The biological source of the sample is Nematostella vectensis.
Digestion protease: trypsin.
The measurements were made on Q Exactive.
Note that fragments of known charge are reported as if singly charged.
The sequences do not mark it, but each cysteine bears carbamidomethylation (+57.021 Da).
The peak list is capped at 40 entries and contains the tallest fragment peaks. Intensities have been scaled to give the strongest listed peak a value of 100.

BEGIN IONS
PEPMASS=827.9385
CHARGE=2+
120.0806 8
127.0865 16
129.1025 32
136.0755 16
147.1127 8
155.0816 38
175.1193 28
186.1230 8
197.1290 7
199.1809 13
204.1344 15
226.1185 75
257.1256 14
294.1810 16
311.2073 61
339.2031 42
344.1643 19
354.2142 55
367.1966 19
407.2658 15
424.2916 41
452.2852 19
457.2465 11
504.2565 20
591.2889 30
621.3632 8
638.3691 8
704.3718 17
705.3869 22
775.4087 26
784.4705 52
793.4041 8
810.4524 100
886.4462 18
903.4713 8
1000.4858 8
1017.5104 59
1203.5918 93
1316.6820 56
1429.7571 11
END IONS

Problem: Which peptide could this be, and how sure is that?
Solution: GPALLWNQALSHYGK
Match confidence: 99%
Competing matches: nothing close

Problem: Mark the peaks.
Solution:
127.0865 → a_2
129.1025 → y_1-18
136.0755 → imm. Y
147.1127 → y_1
155.0816 → b_2
186.1230 → y_2-18
204.1344 → y_2
226.1185 → b_3
311.2073 → a_4
339.2031 → b_4
367.1966 → y_3
424.2916 → a_5
452.2852 → b_5
504.2565 → y_4
591.2889 → y_5
638.3691 → b_6
704.3718 → y_6
775.4087 → y_7
886.4462 → y_8-17
903.4713 → y_8
1000.4858 → y_9-17
1017.5104 → y_9
1203.5918 → y_10
1316.6820 → y_11
1429.7571 → y_12

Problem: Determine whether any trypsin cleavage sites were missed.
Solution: Missed cleavages: none.

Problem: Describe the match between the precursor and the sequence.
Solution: Since the calculated m/z is 827.9386, the error works out to -0.2 ppm.